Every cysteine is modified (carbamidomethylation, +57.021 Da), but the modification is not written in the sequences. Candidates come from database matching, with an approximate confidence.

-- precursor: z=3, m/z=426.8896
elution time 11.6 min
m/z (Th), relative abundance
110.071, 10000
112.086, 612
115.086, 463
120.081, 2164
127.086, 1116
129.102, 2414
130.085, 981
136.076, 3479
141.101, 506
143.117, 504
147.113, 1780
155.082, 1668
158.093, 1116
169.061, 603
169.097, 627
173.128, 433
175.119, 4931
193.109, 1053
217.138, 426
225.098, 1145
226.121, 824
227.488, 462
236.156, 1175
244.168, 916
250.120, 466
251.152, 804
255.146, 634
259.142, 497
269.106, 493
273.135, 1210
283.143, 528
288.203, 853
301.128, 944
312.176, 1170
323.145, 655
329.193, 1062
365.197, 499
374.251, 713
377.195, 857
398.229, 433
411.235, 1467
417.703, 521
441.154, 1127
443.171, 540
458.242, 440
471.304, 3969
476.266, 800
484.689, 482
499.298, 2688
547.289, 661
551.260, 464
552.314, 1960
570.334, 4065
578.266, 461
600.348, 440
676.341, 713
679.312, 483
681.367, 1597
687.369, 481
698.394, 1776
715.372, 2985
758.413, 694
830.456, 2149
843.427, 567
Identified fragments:
- 110.071: Imm-H
- 175.119: y1
- 471.304: y4
- 236.156: y4(2+)
- 158.093: a2
- 374.251: y3
- 547.289: y9(2+)
- 323.145: b3
- 112.086: Imm-R-NH3
- 169.061: b2-NH3
- 843.427: y7
- 365.197: y9(3+)
- 679.312: b6
- 551.260: b5
- 600.348: y5
Top candidate: GQHLDQEPAKR
Confidence: confident, 99%
Alternative assignments: none
Modified residues: none
Precursor mass error: -0.5 ppm
Matched intensity: 32%
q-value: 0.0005
Protein match: Involucrin (IVL, A0ABI0P6Q9)
Location: 353-363
Taxon: Bos taurus
Precursor neutral mass: 1277.647 Da
Stretches of unproven order: G1-Q2, A9-K10

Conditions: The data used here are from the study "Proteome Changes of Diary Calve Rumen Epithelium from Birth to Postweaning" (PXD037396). Derived from Bos taurus. Conditions of this sample: strain: Holstein; material: rumen epithelium. Proteolytic enzyme: trypsin. Spectra were acquired by HCD fragmentation; the instrument was Q Exactive HF.